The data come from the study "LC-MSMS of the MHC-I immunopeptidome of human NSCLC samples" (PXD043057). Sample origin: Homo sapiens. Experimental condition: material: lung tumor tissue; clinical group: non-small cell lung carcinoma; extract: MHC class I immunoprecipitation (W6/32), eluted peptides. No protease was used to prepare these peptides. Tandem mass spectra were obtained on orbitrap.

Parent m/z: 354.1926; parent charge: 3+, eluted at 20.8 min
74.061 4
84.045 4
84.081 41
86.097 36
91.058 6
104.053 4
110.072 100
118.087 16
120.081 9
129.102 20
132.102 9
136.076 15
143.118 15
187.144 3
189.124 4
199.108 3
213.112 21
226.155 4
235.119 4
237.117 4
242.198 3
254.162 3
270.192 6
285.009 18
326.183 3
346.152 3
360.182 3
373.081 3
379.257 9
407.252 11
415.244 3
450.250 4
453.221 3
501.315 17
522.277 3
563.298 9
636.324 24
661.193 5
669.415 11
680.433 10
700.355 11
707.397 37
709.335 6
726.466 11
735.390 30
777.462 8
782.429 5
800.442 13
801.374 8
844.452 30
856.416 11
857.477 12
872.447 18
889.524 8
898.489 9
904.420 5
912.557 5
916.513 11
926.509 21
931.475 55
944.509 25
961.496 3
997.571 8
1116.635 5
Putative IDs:
#1 RLHDNVHAV (high)
Mods: none | Monoisotopic mass: 1059.5574 Da | Mass error: -1.3 ppm | Intensity explained: 40% | Backbone bonds with an ion: 7 of 8 | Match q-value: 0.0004 | From protein: Rho-related GTP-binding protein RhoD (RHOD, O00212) | Residues: 174-182 | Organism: Homo sapiens | Measured neutral mass: 1059.556 Da
Peak identities: y1 +V at 118.087, y2 +A at 189.124, y3 +H at 326.183, b2 +RL at 270.192, b3 +H at 407.252, b4 +D at 522.277, b5 +N at 636.324, b6 +V at 735.390, b7 +H at 872.447, a2 at 242.198, a3 at 379.257, a6 at 707.397, a7 at 844.452, imm(L/I) at 86.097, imm(H) at 110.072